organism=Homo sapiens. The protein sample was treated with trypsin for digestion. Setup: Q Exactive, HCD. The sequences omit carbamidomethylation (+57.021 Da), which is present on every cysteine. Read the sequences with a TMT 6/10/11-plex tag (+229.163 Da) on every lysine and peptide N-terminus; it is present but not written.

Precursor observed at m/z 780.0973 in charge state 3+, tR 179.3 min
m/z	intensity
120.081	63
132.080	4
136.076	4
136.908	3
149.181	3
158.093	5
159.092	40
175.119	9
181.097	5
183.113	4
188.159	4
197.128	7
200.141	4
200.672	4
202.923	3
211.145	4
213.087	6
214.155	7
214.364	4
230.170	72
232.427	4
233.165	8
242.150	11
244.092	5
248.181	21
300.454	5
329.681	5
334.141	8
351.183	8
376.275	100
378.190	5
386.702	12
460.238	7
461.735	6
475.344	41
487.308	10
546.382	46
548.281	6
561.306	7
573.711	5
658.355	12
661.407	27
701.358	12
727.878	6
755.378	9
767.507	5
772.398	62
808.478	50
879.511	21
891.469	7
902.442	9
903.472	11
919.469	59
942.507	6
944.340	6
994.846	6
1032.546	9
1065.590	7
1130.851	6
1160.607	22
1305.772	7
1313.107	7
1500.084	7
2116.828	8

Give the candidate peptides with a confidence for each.
GPCR(cit)AFIQLWAFDAVK, 90%

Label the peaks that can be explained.
376.275 = y1, 475.344 = y2, 546.382 = y3, 661.407 = y4, 808.478 = y5, 879.511 = y6, 1065.590 = y7, 701.358 = b4, 351.183 = b4++, 772.398 = b5, 386.702 = b5++, 919.469 = b6, 460.238 = b6++, 1032.546 = b7, 1160.607 = b8, 378.190 = b5-NH3++, 902.442 = b6-NH3, 891.469 = a6, 214.155 = int IQ-CO, 242.150 = int IQ, 334.141 = int AFD, 120.081 = immonium F, 159.092 = immonium W, 230.170 = cleaved tag

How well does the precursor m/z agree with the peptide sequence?
The computed m/z is 780.0976; the error is therefore -0.4 ppm.